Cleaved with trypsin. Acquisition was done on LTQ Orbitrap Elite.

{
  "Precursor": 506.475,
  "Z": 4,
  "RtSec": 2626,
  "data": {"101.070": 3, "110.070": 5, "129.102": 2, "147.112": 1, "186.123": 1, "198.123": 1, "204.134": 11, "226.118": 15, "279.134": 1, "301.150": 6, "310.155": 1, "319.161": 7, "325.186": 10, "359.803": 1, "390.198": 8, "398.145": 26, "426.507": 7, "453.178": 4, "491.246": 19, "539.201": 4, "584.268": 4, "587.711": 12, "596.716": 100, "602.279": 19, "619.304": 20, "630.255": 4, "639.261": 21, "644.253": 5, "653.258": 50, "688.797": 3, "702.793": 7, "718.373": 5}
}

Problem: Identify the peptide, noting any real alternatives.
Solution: HSC[Methylthio]SHVAHGDDLVQTADGK [99%]

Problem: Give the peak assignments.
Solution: 596.716: b11++; 653.258: b12++; 398.145: b11+++; 619.304: y6; 602.279: y6-NH3; 491.246: y5; 587.711: b11-H2O++; 204.134: y2; 390.198: y4; 702.793: b13++; 319.161: y3; 301.150: y3-H2O; 644.253: b12-H2O++; 110.070: immonium H; 718.373: y7; 453.178: b8++; 539.201: b10++; 101.070: immonium Q; 129.102: y1-H2O; 359.803: b10+++; 186.123: y2-H2O; 310.155: y6++; 147.112: y1